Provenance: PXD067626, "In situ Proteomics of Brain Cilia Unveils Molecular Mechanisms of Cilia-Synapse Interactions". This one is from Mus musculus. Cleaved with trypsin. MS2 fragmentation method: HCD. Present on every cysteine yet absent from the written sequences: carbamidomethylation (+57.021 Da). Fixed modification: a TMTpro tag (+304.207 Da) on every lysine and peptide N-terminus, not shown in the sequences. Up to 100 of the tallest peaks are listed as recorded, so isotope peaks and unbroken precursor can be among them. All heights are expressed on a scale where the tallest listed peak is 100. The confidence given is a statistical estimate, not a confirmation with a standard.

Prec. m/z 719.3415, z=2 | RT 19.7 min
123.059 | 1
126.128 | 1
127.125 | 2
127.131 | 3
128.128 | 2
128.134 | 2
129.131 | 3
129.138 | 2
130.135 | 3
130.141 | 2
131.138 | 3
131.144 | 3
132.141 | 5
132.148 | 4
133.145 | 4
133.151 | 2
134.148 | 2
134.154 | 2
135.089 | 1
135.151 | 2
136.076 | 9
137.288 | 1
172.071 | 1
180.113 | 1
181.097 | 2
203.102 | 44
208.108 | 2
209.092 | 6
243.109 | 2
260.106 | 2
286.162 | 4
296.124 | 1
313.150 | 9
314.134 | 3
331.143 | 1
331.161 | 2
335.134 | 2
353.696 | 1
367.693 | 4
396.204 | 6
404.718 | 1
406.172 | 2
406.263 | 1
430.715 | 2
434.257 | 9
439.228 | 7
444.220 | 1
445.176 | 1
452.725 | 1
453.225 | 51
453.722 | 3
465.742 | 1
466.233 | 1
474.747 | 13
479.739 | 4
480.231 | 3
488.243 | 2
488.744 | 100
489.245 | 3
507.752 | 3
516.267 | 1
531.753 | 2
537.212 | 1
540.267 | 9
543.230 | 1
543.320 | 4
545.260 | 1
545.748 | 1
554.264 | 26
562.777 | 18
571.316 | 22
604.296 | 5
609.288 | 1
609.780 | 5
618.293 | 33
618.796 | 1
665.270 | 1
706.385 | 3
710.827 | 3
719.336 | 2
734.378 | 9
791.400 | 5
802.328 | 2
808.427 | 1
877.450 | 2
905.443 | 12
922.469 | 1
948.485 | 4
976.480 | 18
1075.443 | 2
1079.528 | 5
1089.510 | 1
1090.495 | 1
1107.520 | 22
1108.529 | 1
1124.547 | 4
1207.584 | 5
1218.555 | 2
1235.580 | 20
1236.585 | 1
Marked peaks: y2 +PS 203.102, y3 +Q 331.161, b1 +E 434.257, b2 +H 571.316, b3 +Y 734.378, b4 +G 791.400, b5 +N 905.443, b5 2+ 453.225, b6 +A 976.480, b6 2+ 488.744, b7 +M 1107.520, b7 2+ 554.264, b8 +Q 1235.580, b8 2+ 618.293, y3-H2O 313.150, y3-NH3 314.134, y4-NH3 445.176, b5-H2O 2+ 444.220, b6-H2O 2+ 479.739, b6-NH3 2+ 480.231, b7-H2O 1089.510, b7-NH3 1090.495, b7-H2O 2+ 545.260, b7-NH3 2+ 545.748, b8-NH3 1218.555, b8-H2O 2+ 609.288, b8-NH3 2+ 609.780, a1 406.263, a2 543.320, a3 706.385, a5 877.450, a6 948.485, a7 1079.528, a8 1207.584, precursor-NH3 2+ 710.827, precursor 2+ 719.336, int GN 172.071, int GNA 243.109, int MQ 260.106, int AMQ 331.143, int YGN 335.134, int YGNA 406.172, imm Y 136.076, reporter ion 126.128, reporter ion 127.125, reporter ion 127.131, reporter ion 128.128, reporter ion 128.134, reporter ion 129.131, reporter ion 129.138, reporter ion 130.135, reporter ion 130.141, reporter ion 131.138, reporter ion 131.144, reporter ion 132.141, reporter ion 132.148, reporter ion 133.145, reporter ion 133.151, reporter ion 134.148, reporter ion 134.154, reporter ion 135.151, b6 2+ M+1 489.245, b8 2+ M+1 618.796, b7 M+1 1108.529, b8 M+1 1236.585
Candidate sequences:
1. EHYGNAMQPS, probability 99%
Elemental formula: C55[13C]7H93N15[15N]2O20S
Monoisotopic mass: 1436.6679 Da
Precursor error: +0.4 ppm
Intensity explained: 82%
Bond coverage: 8 of 9
Taxon: Mus musculus
Neutral mass: 1436.668 Da
Termini: one end was not made by the enzyme